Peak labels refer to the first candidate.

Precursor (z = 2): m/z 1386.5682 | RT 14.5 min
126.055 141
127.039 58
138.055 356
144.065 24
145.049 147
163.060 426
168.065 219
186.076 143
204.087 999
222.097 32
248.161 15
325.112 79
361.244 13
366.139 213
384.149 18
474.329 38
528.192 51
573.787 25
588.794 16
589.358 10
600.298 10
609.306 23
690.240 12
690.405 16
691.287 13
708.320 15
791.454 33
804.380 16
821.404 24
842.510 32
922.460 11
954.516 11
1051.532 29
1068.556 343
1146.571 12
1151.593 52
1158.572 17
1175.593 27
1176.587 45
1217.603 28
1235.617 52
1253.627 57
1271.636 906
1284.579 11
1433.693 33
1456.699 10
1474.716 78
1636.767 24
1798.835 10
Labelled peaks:
m/z 138.055: HexNAc fragment oxonium
m/z 144.065: HexNAc fragment oxonium
m/z 168.065: HexNAc-2H2O oxonium
m/z 186.076: HexNAc-H2O oxonium
m/z 204.087: HexNAc oxonium
m/z 248.161: y2
m/z 361.244: y3
m/z 366.139: HexHexNAc oxonium
m/z 474.329: y4
m/z 528.192: Hex2HexNAc oxonium
m/z 589.358: y5
m/z 690.405: y6
m/z 708.320: b6
m/z 791.454: y7
m/z 804.380: b7-NH3
m/z 821.404: b7
m/z 922.460: b8
m/z 954.516: y8
m/z 1068.556: Y0
m/z 1271.636: Y1
m/z 1474.716: Y2
m/z 1636.767: Y3
m/z 1798.835: Y4
Rank 1: N[Glycan:HexNAc2Hex8]YTTDLLTK with an M+1 precursor
ID confidence: 90%
Mods: an N-glycan of composition HexNAc2Hex8 on N1
Formula: C111H183N13O67
Calculated mass: 2770.1312 Da
Bonds covered: 8 of 8
Protein: Progranulin (Grn, P28798)
Residues: 263-271
Neutral mass: 2771.122 Da (M+1 peak)
Order not shown by the fragments: none

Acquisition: Sample origin: Mus musculus. Conditions of this sample: material: bone marrow-derived macrophages; genotype: Asc knockout; treatment: LPS plus ATP; dose: LPS 500 ng/mL, ATP 5 mM; extract: anti-ASC immunoprecipitation. Proteolysis was carried out with trypsin. Mass spectrometer Q Exactive HF, fragmentation HCD.